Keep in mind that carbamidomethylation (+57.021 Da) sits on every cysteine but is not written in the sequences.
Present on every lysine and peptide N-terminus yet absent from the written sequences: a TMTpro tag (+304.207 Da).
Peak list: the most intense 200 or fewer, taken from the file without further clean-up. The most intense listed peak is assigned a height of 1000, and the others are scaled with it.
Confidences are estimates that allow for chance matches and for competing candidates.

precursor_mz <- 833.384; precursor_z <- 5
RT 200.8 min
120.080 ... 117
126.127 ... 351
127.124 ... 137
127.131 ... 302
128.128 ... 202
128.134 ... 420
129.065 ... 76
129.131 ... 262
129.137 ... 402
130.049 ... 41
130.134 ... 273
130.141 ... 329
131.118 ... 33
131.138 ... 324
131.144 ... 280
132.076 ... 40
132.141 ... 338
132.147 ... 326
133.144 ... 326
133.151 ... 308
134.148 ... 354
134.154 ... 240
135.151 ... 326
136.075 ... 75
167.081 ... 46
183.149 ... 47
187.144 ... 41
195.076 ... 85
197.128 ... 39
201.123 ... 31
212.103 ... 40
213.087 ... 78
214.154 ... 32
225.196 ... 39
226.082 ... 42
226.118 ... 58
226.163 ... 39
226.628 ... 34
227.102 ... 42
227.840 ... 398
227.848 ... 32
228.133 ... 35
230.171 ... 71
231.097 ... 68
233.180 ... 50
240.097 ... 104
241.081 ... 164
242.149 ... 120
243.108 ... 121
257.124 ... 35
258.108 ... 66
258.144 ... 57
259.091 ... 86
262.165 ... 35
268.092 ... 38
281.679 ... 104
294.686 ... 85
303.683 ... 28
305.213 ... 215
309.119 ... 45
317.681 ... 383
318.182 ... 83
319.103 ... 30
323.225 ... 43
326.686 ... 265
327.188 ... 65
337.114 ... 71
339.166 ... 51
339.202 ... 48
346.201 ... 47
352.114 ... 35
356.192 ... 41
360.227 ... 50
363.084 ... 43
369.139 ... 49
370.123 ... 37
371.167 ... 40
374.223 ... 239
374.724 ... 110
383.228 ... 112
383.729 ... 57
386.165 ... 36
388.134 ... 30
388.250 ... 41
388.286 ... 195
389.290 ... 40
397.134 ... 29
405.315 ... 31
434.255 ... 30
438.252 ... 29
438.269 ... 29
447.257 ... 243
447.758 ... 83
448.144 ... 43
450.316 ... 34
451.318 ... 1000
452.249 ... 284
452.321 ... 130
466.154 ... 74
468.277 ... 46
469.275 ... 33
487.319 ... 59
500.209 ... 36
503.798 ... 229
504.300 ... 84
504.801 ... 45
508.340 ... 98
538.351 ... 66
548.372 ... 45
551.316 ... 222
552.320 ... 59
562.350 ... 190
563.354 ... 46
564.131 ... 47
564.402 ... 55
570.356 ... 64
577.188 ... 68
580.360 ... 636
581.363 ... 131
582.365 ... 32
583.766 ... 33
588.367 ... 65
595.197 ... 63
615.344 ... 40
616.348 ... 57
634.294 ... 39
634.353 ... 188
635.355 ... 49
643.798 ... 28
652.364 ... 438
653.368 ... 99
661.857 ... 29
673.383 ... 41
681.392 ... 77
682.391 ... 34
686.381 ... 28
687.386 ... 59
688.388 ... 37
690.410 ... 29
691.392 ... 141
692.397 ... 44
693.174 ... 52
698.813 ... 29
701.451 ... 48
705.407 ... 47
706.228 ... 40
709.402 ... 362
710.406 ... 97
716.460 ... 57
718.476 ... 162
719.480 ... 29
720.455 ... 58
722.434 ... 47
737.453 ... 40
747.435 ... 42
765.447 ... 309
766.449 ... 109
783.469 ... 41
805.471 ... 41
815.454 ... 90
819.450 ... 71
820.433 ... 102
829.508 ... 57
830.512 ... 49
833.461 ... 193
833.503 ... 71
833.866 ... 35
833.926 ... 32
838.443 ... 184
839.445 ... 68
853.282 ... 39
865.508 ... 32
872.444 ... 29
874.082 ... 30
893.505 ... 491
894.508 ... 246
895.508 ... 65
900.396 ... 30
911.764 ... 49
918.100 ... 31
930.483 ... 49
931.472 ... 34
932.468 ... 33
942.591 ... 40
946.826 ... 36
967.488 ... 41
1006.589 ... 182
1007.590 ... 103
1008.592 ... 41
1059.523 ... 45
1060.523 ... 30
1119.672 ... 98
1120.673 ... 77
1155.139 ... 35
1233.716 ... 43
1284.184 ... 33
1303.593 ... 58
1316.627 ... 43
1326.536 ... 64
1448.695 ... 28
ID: M(ox)VTLQLLNQQEQEKEES(ph)S(ph)S(ph)EEEEEK
Posterior probability: 90%
Modified residues: oxidation on M1, phosphorylation on S17, phosphorylation on S18 and phosphorylation on S19
Intensity explained: 65%
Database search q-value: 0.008
Taxon: Homo sapiens
Stretches of unproven order: Q9-E20
Fragment annotation: 451.318 y1, 226.163 y1^2, 580.360 y2, 709.402 y3, 838.443 y4, 967.488 y5, 452.249 b1, 551.316 b2, 652.364 b3, 765.447 b4, 893.505 b5, 1006.589 b6, 1119.672 b7, 1233.716 b8, 562.350 y2-18, 281.679 y2-18^2, 691.392 y3-18, 346.201 y3-18^2, 820.433 y4-18, 487.319 b2-64, 588.367 b3-64, 634.353 b3-18, 701.451 b4-64, 747.435 b4-18, 829.508 b5-64, 942.591 b6-64, 737.453 a4, 865.508 a5, 201.123 internal VT, 214.154 internal LQ-28, 228.133 internal LN, 231.097 internal EE-28, 240.097 internal QE-18, 241.081 internal EE-18, 242.149 internal LQ, 243.108 internal NQ, 257.124 internal QQ, 258.108 internal QE, 259.091 internal EE, 356.192 internal LNQ, 370.123 internal EEE-18, 371.167 internal NQQ, 386.165 internal QQE, 388.134 internal EEE, 469.275 internal QLLN, 500.209 internal NQQE, 690.410 internal QEK, 819.450 internal EQEK, 305.213 intact tag, 126.127 tag reporter, 127.124 tag reporter, 127.131 tag reporter, 128.128 tag reporter, 128.134 tag reporter, 129.131 tag reporter, 129.137 tag reporter, 130.134 tag reporter, 130.141 tag reporter, 131.138 tag reporter, 131.144 tag reporter, 132.141 tag reporter, 132.147 tag reporter, 133.144 tag reporter, 133.151 tag reporter, 134.148 tag reporter, 134.154 tag reporter, 135.151 tag reporter, 452.321 y1 M+1, 552.320 b2 M+1, 563.354 y2-18 M+1, 581.363 y2 M+1, 582.365 y2 M+2, 635.355 b3-18 M+1, 653.368 b3 M+1, 692.397 y3-18 M+1, 710.406 y3 M+1, 766.449 b4 M+1, 830.512 b5-64 M+1, 839.445 y4 M+1, 894.508 b5 M+1, 895.508 b5 M+2, 1007.590 b6 M+1, 1008.592 b6 M+2, 1120.673 b7 M+1

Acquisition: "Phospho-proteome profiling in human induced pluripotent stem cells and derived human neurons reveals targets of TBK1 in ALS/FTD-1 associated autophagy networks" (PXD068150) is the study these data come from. Organism: Homo sapiens. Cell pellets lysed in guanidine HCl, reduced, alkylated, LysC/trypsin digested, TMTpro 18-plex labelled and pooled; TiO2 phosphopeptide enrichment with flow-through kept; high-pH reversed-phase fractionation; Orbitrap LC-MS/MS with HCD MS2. Proteins were subjected to digestion with trypsin. Precursors were fragmented using HCD.